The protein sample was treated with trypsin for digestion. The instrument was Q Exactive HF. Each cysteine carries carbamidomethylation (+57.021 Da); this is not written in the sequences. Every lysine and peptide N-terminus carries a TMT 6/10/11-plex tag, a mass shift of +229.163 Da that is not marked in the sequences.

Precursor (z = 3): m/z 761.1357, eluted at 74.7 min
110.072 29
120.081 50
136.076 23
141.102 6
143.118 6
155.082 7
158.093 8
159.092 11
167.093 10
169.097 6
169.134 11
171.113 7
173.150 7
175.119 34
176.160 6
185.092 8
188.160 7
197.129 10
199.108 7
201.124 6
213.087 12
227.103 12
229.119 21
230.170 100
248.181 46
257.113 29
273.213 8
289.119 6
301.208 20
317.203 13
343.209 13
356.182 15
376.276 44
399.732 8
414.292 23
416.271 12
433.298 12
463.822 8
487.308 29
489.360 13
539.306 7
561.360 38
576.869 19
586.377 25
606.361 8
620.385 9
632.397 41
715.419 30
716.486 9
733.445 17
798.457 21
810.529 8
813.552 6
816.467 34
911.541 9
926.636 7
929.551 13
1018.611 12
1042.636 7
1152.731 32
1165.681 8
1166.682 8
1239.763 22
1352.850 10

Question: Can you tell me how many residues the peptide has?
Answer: Its length is 17 residues.

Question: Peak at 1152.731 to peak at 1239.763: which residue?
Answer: The gap is 87.032, which matches serine (S), residue mass 87.032.

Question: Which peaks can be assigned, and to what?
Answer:
  158.093 y1-NH3+
  175.119 y1+
  230.170 intact tag
  317.203 b1+
  343.209 y3+
  416.271 b2+
  463.822 y6++
  487.308 b3+
  576.869 y8++
  586.377 b4+
  620.385 y9++
  715.419 b5+
  798.457 b6-H2O+
  810.529 int(PEILK)
  813.552 y5+
  816.467 b6+
  911.541 b7-H2O+
  926.636 y6+
  929.551 b7+
  1042.636 b8+
  1152.731 y8+
  1239.763 y9+
  1352.850 y10+

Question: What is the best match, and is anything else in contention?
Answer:
* SVAVETLLSPEILKPAR | 0.99

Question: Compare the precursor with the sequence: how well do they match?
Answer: Against the calculated m/z of 761.1347, the error is +1.3 ppm.

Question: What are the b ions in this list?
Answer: b1, b2, b3, b4, b5, b6, b7 and b8.